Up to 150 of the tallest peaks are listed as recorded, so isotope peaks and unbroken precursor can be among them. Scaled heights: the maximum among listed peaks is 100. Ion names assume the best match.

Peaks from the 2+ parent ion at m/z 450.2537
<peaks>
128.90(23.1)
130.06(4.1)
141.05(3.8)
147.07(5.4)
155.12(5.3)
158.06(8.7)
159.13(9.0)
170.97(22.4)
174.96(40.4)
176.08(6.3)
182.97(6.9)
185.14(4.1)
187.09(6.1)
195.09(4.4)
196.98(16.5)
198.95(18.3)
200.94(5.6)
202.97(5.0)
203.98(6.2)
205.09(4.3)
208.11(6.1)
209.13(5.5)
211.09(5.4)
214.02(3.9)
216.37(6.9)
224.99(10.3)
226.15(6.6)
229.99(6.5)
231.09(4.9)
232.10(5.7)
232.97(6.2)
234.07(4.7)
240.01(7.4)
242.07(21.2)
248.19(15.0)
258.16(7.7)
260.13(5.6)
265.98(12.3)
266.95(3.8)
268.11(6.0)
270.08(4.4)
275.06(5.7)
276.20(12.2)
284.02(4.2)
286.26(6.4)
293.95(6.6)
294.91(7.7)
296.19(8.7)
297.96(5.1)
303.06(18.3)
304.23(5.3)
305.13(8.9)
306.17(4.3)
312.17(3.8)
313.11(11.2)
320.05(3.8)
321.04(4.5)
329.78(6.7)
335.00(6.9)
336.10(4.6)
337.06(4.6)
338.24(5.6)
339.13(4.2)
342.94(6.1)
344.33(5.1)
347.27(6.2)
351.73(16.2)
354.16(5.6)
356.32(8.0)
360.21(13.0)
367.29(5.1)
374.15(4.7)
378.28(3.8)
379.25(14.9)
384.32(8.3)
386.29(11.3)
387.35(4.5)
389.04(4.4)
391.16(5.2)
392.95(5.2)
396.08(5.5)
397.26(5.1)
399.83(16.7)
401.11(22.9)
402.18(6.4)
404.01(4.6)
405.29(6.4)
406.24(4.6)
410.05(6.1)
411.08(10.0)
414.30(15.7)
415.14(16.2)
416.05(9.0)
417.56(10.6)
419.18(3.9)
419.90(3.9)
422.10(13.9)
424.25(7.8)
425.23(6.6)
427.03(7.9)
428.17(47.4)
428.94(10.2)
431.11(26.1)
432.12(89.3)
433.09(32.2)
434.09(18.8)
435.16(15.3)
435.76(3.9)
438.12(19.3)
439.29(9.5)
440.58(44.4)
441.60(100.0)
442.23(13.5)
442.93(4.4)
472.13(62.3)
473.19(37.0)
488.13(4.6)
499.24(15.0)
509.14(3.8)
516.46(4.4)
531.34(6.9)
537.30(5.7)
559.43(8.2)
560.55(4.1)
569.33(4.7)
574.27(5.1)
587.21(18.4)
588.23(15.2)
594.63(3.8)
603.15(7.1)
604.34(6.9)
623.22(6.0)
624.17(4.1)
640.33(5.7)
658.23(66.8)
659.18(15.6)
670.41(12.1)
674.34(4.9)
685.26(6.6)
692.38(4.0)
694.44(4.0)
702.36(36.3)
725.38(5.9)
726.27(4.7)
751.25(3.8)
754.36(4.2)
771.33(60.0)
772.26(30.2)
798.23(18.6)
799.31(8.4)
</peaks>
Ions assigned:
174.96 → y1 +R
401.11 → y3 +PE
472.13 → y4 +A
587.21 → y5 +D
658.23 → y6 +A
771.33 → y7 +L
386.29 → y7++
242.07 → b2 +KL
313.11 → b3 +A
428.17 → b4 +D
499.24 → b5 +A
725.38 → b7 +PE
158.06 → y1-NH3
224.99 → b2-NH3
296.19 → b3-NH3
441.60 → precursor-H2O++
402.18 → y3 isotope
659.18 → y6 isotope
772.26 → y7 isotope
First choice: KLADAPER
Assignment confidence: almost certain
Modifications: none
Elemental formula: C38H66N12O13
Intensity explained: 32%
Cleavages seen: 6 of 7
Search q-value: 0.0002
From protein: 3',5'-cyclic adenosine monophosphate phosphodiesterase CpdA (cpdA, P0AEW5)
Location: 150-157
Organism: Escherichia coli
Neutral mass: 898.493 Da
Stretches of unproven order: P6-E7

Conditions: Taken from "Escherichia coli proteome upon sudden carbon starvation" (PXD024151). Sampled organism(s): Escherichia coli. Sample details: material: cells. Proteolytic enzyme: trypsin. Data were collected with CID fragmentation on LTQ Orbitrap Elite. Low-resolution MS/MS; allow 0.5 m/z on fragment masses.